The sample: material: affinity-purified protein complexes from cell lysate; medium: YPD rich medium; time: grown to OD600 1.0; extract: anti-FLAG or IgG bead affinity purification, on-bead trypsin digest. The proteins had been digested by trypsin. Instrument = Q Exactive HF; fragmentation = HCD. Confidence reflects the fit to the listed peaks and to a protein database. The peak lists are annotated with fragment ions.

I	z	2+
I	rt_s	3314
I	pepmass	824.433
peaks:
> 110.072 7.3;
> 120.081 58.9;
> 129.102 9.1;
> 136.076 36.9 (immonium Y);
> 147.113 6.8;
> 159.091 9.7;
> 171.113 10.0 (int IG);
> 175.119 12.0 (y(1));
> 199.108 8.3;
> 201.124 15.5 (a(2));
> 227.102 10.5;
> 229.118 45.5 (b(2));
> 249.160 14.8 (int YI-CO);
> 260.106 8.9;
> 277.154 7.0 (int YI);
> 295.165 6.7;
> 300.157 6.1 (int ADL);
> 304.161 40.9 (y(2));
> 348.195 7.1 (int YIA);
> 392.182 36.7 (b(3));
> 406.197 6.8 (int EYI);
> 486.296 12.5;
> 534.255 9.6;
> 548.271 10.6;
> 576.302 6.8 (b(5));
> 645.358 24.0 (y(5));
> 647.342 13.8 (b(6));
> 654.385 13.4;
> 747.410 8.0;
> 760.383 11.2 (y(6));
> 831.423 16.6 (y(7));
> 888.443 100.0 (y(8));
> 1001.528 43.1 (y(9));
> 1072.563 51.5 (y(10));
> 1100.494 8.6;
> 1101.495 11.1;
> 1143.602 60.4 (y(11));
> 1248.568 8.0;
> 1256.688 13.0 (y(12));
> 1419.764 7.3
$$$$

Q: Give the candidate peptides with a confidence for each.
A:
#1 VEYIAAIGADLIDER - firm

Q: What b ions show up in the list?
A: b2, b3, b5 and b6.

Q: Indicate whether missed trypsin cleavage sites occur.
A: Count: 0.

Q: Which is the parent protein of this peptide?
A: Elongation factor 3A (YEF3, P16521), residues 362 to 376.

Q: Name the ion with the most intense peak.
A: At m/z 888.443: y(8), corresponding to the last 8 residues (GADLIDER), charge 1+.